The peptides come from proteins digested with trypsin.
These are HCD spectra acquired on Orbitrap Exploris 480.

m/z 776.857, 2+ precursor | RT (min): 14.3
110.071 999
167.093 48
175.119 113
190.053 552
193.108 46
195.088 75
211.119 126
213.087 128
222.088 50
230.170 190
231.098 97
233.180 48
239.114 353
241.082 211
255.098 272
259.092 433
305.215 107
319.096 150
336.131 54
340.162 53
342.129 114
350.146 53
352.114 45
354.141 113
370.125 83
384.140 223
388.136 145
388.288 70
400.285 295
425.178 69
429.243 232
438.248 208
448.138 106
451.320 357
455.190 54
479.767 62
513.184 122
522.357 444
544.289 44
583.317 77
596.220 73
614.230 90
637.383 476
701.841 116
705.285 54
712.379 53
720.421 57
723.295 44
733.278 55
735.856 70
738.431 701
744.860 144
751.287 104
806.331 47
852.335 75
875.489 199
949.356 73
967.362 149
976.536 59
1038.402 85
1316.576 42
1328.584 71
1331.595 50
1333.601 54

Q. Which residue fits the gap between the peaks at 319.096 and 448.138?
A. gap=129.042; residue=glutamate (E); residue mass=129.043

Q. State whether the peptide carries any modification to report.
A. Yes. Modification(s): acetylation on the N-terminus, oxidation on M1 and a TMTpro tag on K10.

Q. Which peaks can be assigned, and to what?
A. y1 451.320, y2 522.357, y3 637.383, y4 738.431, y5 875.489, y5(2+) 438.248, y6 976.536, b1 190.053, b2 319.096, b3 448.138, y4-H2O 720.421, y5-H2O(2+) 429.243, y6-H2O(2+) 479.767, y7-H2O(2+) 544.289, b2-CH4SO 255.098, b3-CH4SO 384.140, b4-CH4SO 513.184, b5-CH4SO 614.230, b6-CH4SO 751.287, b7-CH4SO 852.335, b8-CH4SO 967.362, b9-CH4SO 1038.402, prec-CH4SO(2+) 744.860, int TH-CO 211.119, int ET-H2O 213.087, int ET 231.098, int TH 239.114, int EE-H2O 241.082, int EE 259.092, int HTD-H2O 336.131, int THT 340.162, int HTD 354.141, int EEE-H2O 370.125, int EEE 388.136, int HTDA 425.178, int THTD 455.190, imm. H 110.071, whole tag 305.215

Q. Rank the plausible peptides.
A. {"[+42.0106]-M[+15.9949]EEETHTDAK[+304.2071]": "99%"}

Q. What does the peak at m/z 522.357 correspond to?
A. Ion: y2. m/z: 522.357. Corresponds to the last 2 residues (AK), charge 1+.

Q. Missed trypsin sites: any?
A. It has none.

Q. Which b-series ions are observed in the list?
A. b1, b2 and b3.